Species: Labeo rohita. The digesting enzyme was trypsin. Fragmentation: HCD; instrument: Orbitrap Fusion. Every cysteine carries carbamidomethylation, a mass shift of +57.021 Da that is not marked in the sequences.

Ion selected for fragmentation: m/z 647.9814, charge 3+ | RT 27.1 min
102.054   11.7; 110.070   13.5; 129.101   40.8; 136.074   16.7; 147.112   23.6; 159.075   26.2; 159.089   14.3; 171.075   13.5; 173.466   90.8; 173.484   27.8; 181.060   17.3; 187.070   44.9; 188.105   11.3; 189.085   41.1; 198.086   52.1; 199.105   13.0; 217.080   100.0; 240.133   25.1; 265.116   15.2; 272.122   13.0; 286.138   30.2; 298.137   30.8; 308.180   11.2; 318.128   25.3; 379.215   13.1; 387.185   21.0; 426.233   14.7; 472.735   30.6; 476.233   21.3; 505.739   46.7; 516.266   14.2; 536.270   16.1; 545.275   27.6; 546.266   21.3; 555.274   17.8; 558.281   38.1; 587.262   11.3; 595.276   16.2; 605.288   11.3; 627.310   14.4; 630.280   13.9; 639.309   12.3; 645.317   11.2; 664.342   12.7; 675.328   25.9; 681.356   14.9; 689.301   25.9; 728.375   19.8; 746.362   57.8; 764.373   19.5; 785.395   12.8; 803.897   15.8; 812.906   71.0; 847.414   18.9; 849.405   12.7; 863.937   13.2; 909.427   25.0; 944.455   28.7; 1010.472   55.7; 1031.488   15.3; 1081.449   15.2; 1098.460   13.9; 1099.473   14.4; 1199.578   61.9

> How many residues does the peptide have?
It contains 19 residues.

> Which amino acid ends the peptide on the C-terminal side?
K, that is, lysine.

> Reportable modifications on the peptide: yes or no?
None to report.

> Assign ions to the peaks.
b2 (217.080); y16 2+ (812.906); y12 (1199.578); y7 (746.362); a2 (189.085); y1-H2O (129.101); int PAE (298.137); y9 2+ (472.735); int SPT (286.138); y9 (944.455); y6 (675.328); b3 (318.128); y1 (147.112); y4 (476.233); y3-H2O (387.185); y15 2+ (764.373); y8 (847.414); y16-H2O 2+ (803.897); y10 (1031.488); int PAEK (426.233); y13 2+ (664.342); immonium E (102.054); y5-NH3 (587.262)

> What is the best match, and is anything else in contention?
SETPAEKPASPTAAQAEEK (high, 90%)

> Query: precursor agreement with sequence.
Error in ppm: -5.3 (calculated m/z 647.9848).

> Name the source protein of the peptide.
Calphotin-like isoform X1 (ROHU_010073, A0A498LYL1), residues 62 to 80.

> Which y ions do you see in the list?
y1, y4, y6, y7, y8, y9, y10, y12, y13, y15 and y16.

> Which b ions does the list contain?
b2 and b3.